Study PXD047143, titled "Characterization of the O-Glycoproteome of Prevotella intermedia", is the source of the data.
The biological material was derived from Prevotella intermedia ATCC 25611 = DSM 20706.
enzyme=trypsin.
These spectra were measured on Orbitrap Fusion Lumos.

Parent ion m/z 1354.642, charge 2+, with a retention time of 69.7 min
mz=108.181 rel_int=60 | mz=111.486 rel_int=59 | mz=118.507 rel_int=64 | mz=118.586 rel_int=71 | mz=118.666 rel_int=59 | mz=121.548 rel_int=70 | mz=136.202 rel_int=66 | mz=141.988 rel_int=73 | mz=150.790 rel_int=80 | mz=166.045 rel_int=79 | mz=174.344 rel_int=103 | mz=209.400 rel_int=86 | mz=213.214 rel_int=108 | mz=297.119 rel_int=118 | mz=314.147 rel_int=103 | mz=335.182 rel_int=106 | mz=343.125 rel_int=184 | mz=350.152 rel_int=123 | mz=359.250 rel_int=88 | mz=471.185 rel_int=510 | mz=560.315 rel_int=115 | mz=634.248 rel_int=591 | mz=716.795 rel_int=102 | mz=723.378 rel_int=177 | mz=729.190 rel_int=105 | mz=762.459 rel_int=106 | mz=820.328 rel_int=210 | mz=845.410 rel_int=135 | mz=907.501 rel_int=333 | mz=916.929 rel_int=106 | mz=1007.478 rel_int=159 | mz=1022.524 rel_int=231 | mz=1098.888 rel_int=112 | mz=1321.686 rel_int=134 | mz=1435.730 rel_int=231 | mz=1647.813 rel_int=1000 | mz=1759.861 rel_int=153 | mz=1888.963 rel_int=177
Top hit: [Acetyl]-DGQQYWLQPDNWLDAIYSNALR (45%) / [Acetyl]-DGQQYWLQPDNWIDAIYSNALR (45%)
Leucine and isoleucine cannot be told apart here.
Precursor neutral mass: 2707.269 Da
Fragment assignments (best match):
314.147  int GQQ
343.125  b3
350.152  int YW
471.185  b4
560.315  y5
634.248  b5
723.378  y6
820.328  b6
907.501  y8
1022.524  y9
1321.686  y11
1435.730  y12
1647.813  y14
1888.963  y16